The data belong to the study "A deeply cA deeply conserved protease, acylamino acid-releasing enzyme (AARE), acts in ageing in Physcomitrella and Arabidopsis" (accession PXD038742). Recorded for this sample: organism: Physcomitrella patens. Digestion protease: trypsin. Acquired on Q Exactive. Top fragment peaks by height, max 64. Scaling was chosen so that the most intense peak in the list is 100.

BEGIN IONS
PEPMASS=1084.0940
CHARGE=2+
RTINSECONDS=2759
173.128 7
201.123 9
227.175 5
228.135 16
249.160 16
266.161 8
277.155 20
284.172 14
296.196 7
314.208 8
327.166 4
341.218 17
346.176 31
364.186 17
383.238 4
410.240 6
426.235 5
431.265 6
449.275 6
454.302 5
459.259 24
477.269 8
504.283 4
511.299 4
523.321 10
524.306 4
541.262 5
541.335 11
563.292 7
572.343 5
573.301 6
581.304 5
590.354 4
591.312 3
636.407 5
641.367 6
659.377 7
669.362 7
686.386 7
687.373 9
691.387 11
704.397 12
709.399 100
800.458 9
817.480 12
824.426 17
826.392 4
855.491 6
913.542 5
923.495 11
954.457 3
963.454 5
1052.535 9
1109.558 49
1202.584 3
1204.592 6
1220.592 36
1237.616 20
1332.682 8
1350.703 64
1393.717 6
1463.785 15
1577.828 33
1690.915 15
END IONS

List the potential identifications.
YISILNIIQGEVDPTQVHK
Estimated probability: 0.99

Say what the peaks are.
173.128 int(IS-CO), 201.123 int(IS), 227.175 int(IL), 228.135 int(LN), 249.160 a2, 266.161 y2-H2O, 277.155 b2, 284.172 y2, 296.196 int(ISI-H2O), 314.208 int(ISI), 327.166 int(PTQ), 341.218 int(ILN), 346.176 b3-H2O, 364.186 b3, 383.238 y3, 426.235 int(PTQV), 449.275 a4, 454.302 int(ILNI), 459.259 b4-H2O, 477.269 b4, 511.299 y4, 563.292 int(PTQVH), 572.343 b5-H2O, 590.354 b5, 686.386 b6-H2O, 687.373 b6-NH3, 691.387 y6-H2O, 704.397 b6, 709.399 y6, 800.458 b7-NH3, 817.480 b7, 824.426 y7, 913.542 b8-NH3, 923.495 y8, 1052.535 y9, 1109.558 y10, 1220.592 y11-NH3, 1237.616 y11, 1332.682 y12-H2O, 1350.703 y12, 1463.785 y13, 1577.828 y14, 1690.915 y15

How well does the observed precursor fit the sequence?
Using the theoretical m/z of 1084.0915, one obtains an error of +2.3 ppm.